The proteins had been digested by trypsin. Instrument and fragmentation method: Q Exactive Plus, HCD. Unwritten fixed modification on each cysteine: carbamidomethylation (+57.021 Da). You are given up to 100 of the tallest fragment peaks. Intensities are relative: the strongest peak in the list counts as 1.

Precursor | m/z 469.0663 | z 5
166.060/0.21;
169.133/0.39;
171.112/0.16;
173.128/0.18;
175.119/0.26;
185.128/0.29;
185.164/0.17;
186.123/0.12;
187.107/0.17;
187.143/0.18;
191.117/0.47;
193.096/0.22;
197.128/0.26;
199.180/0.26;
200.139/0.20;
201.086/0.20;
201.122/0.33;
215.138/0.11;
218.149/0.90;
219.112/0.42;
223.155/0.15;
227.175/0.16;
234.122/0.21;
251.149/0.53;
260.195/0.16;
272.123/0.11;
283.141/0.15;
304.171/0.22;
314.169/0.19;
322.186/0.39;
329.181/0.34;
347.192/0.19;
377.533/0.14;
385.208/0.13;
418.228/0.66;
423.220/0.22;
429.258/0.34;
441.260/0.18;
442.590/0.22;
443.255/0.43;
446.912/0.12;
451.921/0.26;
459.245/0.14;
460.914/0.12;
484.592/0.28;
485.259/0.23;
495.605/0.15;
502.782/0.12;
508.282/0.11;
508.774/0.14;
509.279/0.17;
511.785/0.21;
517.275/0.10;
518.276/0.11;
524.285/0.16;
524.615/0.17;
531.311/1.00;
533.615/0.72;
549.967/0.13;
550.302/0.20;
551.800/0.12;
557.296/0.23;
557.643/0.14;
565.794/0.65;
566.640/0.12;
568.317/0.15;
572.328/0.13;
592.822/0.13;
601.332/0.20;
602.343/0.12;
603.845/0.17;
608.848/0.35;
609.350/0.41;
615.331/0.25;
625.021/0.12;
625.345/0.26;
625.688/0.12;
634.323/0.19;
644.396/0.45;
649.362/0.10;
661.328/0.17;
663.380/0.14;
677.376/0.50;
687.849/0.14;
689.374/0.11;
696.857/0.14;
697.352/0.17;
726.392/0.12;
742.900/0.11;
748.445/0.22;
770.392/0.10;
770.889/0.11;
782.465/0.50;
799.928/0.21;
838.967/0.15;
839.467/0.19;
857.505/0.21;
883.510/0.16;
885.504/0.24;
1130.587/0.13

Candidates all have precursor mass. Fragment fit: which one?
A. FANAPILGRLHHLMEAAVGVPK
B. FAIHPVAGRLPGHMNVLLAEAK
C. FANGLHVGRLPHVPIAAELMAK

B = FAIHPVAGRLPGHMNVLLAEAK. Matching b and y ions: 2 for A, 18 for B and 2 for C.

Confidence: 99%
Fragment ions: 531.311 [y5]; 218.149 [y2]; 533.615 [b15³⁺]; 418.228 [y4]; 677.376 [b13²⁺]; 191.117 [a2]; 644.396 [y6]; 219.112 [b2]; 609.350 [b12²⁺ iso1]; 322.186 [AIH internal]; 608.848 [b12²⁺]; 329.181 [y3-H2O]; 429.258 [y8²⁺]; 201.122 [y2-NH3]; 451.921 [b13³⁺]; 857.505 [y8]; 799.928 [b15²⁺]; 200.139 [y2-H2O]; 347.192 [y3]; 314.169 [LAE internal]; 839.467 [y16²⁺ iso1]; 838.967 [y16²⁺]; 495.605 [b14³⁺]; 385.208 [LAEA internal]; 625.021 [y18³⁺]; 566.640 [b16³⁺]; 272.123 [AEA internal]; 742.900 [b14²⁺]